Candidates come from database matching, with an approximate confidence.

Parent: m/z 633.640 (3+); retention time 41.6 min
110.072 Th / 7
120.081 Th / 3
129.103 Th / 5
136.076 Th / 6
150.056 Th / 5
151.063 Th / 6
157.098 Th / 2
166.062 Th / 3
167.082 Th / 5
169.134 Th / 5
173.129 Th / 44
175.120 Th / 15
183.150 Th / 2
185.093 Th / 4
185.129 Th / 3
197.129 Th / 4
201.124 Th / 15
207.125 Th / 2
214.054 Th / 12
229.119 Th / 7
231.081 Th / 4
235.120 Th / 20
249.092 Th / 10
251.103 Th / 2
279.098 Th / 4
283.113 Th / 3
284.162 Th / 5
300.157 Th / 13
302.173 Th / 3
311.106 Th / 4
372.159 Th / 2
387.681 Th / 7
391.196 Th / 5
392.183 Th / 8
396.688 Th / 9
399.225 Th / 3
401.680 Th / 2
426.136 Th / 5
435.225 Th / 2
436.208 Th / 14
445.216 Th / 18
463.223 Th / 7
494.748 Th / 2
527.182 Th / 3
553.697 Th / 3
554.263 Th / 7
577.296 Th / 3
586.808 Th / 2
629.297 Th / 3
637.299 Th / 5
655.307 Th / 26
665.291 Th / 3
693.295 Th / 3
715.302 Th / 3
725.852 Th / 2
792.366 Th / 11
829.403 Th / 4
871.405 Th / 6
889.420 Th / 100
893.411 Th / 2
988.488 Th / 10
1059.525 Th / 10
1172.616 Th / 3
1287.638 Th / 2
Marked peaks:
- Imm-H, 110.072
- Imm-Y, 136.076
- int VP-CO, 169.134
- a2, 173.129
- y1, 175.120
- int LA, 185.129
- int VP, 197.129
- b2, 201.124
- int PH-CO, 207.125
- int DL, 229.119
- int TM[+15.9949]-H2O, 231.081
- int PH, 235.120
- int TM[+15.9949], 249.092
- int SY, 251.103
- int YD, 279.098
- int M[+15.9949]Y-CO, 283.113
- b3-H2O, 284.162
- int DLA, 300.157
- b3, 302.173
- int M[+15.9949]Y, 311.106
- y6-H2O++, 387.681
- int YDL, 392.183
- y6++, 396.688
- int DLAV, 399.225
- int M[+15.9949]YD, 426.136
- y7-H2O++, 436.208
- y7++, 445.216
- int YDLA, 463.223
- y8++, 494.748
- int TM[+15.9949]YD, 527.182
- y4, 554.263
- y10++, 586.808
- y5-H2O, 637.299
- y5, 655.307
- y12++, 725.852
- y6, 792.366
- y7-H2O, 871.405
- y7, 889.420
- b8-H2O, 893.411
- y8, 988.488
- y9, 1059.525
- y10, 1172.616
- y11, 1287.638
Best candidate: SLTM[+15.9949]YDLAVPHTSYER
Confidence: 0.99
Could also be: none close
Molecular formula: C83H127N21O28S
Explained intensity: 84%
Source protein: THO complex subunit 2 (THOC2, Q8NI27)
Location: 886-901
Precursor neutral mass: 1897.898 Da
Residues whose order the peaks leave open: S1-L2, S13-E15

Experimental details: This sample is of Homo sapiens origin. Fragmentation mode: HCD.